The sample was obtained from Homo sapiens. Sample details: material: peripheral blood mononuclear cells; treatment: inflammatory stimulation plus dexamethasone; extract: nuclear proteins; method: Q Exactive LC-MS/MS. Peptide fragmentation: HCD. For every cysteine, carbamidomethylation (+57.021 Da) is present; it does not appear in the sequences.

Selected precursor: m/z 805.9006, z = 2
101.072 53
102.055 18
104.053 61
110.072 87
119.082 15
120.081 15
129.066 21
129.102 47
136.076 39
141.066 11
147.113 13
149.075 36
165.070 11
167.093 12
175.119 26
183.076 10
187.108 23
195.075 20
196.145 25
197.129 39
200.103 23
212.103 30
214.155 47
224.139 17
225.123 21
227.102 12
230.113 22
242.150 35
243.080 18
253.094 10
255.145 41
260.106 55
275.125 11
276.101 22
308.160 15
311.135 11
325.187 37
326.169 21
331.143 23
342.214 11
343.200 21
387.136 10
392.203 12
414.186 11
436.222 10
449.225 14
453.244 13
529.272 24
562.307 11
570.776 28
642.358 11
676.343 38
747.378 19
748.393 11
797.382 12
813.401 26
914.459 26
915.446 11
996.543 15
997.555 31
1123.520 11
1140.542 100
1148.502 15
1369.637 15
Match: QLTQPETHFGREPA
Confidence: 99%
PTMs: none; Precursor mass error: +1.1 ppm; Matched intensity: 48%; Species: Homo sapiens; Order not shown by the fragments: Q1-L2, P5-E6, G10-E12, P13-A14
Matched peaks: 101.072 = a1, 102.055 = imm(E), 110.072 = imm(H), 120.081 = imm(F), 187.108 = y2, 212.103 = int(TQ-H2O), 214.155 = a2, 224.139 = b2-H2O, 225.123 = b2-NH3, 227.102 = int(PE), 230.113 = int(TQ), 242.150 = b2, 325.187 = b3-H2O, 326.169 = b3-NH3, 343.200 = b3, 453.244 = b4-H2O, 529.272 = y5, 570.776 = y10^2+, 676.343 = y6, 797.382 = precursor-NH3^2+, 813.401 = y7, 914.459 = y8, 1123.520 = y10-NH3, 1140.542 = y10, 1369.637 = y12